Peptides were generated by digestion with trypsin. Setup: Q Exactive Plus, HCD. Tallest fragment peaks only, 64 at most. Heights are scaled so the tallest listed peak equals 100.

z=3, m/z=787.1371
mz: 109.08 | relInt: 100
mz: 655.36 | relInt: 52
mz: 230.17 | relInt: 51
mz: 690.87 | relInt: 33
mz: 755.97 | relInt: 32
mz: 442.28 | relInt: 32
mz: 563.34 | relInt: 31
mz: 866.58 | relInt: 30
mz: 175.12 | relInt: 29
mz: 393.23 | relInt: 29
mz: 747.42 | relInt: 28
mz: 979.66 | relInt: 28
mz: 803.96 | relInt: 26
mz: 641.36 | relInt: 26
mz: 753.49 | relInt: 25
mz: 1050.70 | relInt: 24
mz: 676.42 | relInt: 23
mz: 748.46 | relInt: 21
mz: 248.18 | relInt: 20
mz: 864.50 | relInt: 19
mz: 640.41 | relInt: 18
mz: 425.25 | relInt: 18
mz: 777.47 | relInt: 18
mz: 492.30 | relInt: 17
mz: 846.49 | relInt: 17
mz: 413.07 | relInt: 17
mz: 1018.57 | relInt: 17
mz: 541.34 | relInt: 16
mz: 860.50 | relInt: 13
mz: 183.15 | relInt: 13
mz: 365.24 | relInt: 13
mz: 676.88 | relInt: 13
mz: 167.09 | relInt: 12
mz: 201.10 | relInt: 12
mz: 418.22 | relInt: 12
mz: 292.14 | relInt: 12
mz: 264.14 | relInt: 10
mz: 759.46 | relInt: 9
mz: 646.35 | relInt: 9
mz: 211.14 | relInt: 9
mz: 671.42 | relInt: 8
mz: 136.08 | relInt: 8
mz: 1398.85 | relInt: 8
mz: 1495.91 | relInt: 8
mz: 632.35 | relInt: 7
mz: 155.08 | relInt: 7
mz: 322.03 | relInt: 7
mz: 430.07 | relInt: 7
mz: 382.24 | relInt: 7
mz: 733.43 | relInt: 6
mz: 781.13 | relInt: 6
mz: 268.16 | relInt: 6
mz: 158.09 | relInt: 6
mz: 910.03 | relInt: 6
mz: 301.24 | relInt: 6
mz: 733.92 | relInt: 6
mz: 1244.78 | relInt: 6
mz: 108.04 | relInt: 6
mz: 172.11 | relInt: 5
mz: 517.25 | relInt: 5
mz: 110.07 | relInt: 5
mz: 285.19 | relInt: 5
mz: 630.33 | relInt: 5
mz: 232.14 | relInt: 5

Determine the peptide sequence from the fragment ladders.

The neutral mass of the precursor (m/z 787.1371, 3+) is 2358.389 Da.

y series (read from the C-terminus; start 19.018, water plus a proton):
y1 175.12: +156.10 = R
y2 232.14: +57.02 = G
y4 442.28: +210.14 = a gap that could be L/I + P
y5 541.34: +99.06 = V
y6 640.41: +99.07 = V
y7 753.49: +113.08 = L/I
y8 866.58: +113.09 = L/I
y9 979.66: +113.08 = L/I
y10 1050.70: +71.04 = A
y11 1244.78: +194.08 = H(+57.02)
y13 1398.85: +154.07 = a gap that could be G + P
y14 1495.91: +97.06 = P
Intact peptide (MH+) less the final y ion: 863.49 = an unassigned stretch

The b-ion series, read from the N-terminus, with a start of 1.007 (one proton):
b1 393.23: +392.22 = Y with the terminal +229.16
b2 492.30: +99.07 = V
b3 563.34: +71.04 = A
b4 676.42: +113.08 = L/I
b5 777.47: +101.05 = T
b6 864.50: +87.03 = S
b8 1018.57: +154.07 = a gap that could be G + P

Between the cleavages of b 1018.57 and y 1398.85, by the precursor mass: 57.02 = G
Between the cleavages of b 1018.57 and y 1244.78, by the precursor mass: 97.05 = P

Putting the steps together: [+229.1629]-YVALTSPGPH[+57.0215]ALLLVV<gap 210.14>GR. This is not a full sequence. L stands for leucine or isoleucine, which have the same mass.

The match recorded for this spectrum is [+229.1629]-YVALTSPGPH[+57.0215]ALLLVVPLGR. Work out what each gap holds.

The gap of 210.14 is PL, calculated 210.137.
Whole peptide: calculated 2358.399 Da, measured 2358.389.

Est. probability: 90%
Marked peaks:
m/z 655.36: b(10)^2
m/z 230.17: whole tag
m/z 690.87: b(11)^2
m/z 442.28: y(4)
m/z 563.34: b(3)
m/z 866.58: y(8)
m/z 175.12: y(1)
m/z 393.23: b(1)
m/z 747.42: b(12)^2
m/z 979.66: y(9)
m/z 803.96: b(13)^2
m/z 753.49: y(7)
m/z 1050.70: y(10)
m/z 676.42: b(4)
m/z 748.46: y(14)^2
m/z 864.50: b(6)
m/z 640.41: y(6)
m/z 425.25: y(4)-NH3
m/z 777.47: b(5)
m/z 492.30: b(2)
m/z 846.49: b(6)-H2O
m/z 1018.57: b(8)
m/z 541.34: y(5)
m/z 860.50: b(14)^2
m/z 183.15: internal PL-CO
m/z 365.24: a(1)
m/z 292.14: internal PH[+57.0215]
m/z 264.14: internal PH[+57.0215]-CO
m/z 759.46: b(5)-H2O
m/z 646.35: b(10)-H2O^2
m/z 211.14: internal PL
m/z 671.42: y(12)^2
m/z 136.08: imm(Y)
m/z 1398.85: y(13)
m/z 1495.91: y(14)
m/z 155.08: internal PG
m/z 781.13: parent-H2O^3
m/z 268.16: internal PLG
m/z 158.09: y(1)-NH3
m/z 910.03: b(15)^2
m/z 1244.78: y(11)
m/z 517.25: internal PGPH[+57.0215]A
m/z 110.07: imm(H)
m/z 630.33: internal PGPH[+57.0215]AL
m/z 232.14: y(2)